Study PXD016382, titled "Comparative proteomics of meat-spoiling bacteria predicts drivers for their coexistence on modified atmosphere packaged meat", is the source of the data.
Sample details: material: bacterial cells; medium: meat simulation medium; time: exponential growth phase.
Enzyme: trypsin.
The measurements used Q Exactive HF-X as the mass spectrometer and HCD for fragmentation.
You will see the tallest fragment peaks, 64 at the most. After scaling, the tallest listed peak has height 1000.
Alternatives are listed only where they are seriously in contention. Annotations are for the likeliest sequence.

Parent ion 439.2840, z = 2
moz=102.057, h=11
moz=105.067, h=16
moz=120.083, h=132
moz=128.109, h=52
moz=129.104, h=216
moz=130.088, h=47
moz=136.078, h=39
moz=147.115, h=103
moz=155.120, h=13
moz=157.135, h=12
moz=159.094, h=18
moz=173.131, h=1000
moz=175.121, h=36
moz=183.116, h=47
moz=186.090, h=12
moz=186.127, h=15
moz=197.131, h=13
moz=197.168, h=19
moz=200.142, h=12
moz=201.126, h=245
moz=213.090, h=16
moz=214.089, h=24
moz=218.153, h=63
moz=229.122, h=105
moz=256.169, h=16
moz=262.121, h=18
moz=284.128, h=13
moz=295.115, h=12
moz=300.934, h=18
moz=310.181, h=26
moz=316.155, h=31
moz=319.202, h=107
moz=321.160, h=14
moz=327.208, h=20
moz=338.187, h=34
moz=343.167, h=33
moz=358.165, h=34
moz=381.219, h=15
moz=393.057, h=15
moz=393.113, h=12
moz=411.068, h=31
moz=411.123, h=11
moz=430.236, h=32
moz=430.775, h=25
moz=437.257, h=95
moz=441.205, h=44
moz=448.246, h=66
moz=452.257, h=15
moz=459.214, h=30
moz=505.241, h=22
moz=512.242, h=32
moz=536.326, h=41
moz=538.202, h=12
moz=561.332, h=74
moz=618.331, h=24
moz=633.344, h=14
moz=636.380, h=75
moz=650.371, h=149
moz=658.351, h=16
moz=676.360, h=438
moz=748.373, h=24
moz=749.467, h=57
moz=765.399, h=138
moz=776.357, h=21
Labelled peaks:
- 129.104: y1-H2O
- 130.088: y1-NH3
- 136.078: Y immonium
- 147.115: y1
- 310.181: y2
- 381.219: y3
- 430.775: precursor-NH3²⁺
- 452.257: y4
- 636.380: y6
- 749.467: y7
First choice: KLALAAYK
Estimated probability: 0.90
Could also be: nothing close
Chemical formula: C42H72N10O10
Backbone bonds with an ion: 6 of 7
Protein match: D-alanine--D-alanine ligase (ddl, A0AAW9K9A8)
Location: 277-284
Protein's organism: Carnobacterium maltaromaticum
Probably mixed in: LDNVVYR (2+, m/z 439.75): y1 175.121, b2 229.122, y2 338.187, b3 343.167, y3 437.257, y4 536.326, y5 650.371, y6 765.399